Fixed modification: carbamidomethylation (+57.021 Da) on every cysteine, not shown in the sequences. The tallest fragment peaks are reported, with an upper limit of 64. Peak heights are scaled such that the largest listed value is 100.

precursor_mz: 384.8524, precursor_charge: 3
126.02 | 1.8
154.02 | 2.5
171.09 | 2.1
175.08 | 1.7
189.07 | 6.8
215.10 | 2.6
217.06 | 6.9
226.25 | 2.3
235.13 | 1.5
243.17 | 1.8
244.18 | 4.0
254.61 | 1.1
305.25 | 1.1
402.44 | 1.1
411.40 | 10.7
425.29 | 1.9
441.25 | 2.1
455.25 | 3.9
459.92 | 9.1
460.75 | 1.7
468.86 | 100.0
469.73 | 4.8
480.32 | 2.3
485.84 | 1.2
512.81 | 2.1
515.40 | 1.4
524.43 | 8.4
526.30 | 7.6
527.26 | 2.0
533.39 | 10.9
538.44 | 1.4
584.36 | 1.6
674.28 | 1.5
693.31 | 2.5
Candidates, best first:
#1 SEDFGHVHPK (prob. 0.99)
PTMs: none
Elemental formula: C51H73N15O16
Cleavages seen: 5 of 9
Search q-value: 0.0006
Observed mass: 1151.535 Da
Residues the ladder does not order: F4-H6, V7-H8, P9-K10
Marked peaks: {"189.07": "a2", "217.06": "b2", "226.25": "y2-H2O", "244.18": "y2", "411.40": "y7²⁺", "455.25": "b8²⁺", "459.92": "y8-H2O²⁺", "468.86": "y8²⁺", "480.32": "y4", "524.43": "y9-H2O²⁺", "533.39": "y9²⁺"}

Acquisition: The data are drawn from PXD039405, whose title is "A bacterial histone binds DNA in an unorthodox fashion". Sample details: organism: Bdellovibrio bacteriovorus; material: cells; extract: sucrose gradient top fraction (soluble cytosolic proteins); method: LTQ Orbitrap Velos, CID, 120 min stepped gradient. The digesting enzyme was trypsin. Spectra were acquired by CID fragmentation. Fragments were measured at unit resolution, so match them within 0.5 m/z.